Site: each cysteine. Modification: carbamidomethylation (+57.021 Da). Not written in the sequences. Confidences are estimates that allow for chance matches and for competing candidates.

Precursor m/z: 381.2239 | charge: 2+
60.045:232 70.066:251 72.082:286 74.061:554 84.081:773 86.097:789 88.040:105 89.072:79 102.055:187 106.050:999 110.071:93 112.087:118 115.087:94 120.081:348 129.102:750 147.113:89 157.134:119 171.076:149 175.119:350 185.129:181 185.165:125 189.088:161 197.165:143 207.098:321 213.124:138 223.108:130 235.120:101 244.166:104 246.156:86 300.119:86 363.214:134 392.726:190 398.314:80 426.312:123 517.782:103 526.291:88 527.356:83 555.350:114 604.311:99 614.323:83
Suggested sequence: KIAIETS (0.90)
Modified residues: none | Chemical formula: C33H60N8O12 | Calculated monoisotopic mass: 760.4331 Da | Precursor error: +0.2 ppm | Intensity explained: 50% | Cleavages seen: 3 of 6 | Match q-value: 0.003 | Protein's organism: Frankia alni | Measured neutral mass: 760.433 Da | Peptide ends: one end was not made by the enzyme
Explained peaks: y_1 +S 106.05 | y_2 +T 207.10 | b_4 426.31 | b_5 +E 555.35 | y_1-H2O 88.04 | y_2-H2O 189.09 | a_4 398.31 | a_5 527.36 | immonium S 60.05 | immonium T 74.06 | immonium K-NH3 84.08 | immonium L/I 86.10 | immonium E 102.06

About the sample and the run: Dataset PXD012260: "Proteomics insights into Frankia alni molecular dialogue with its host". In terms of species, the sample is from Frankia alni ACN14a. Experimental condition: strain: ACN14a. The peptides result from digestion with trypsin. Instrument of acquisition: Q Exactive.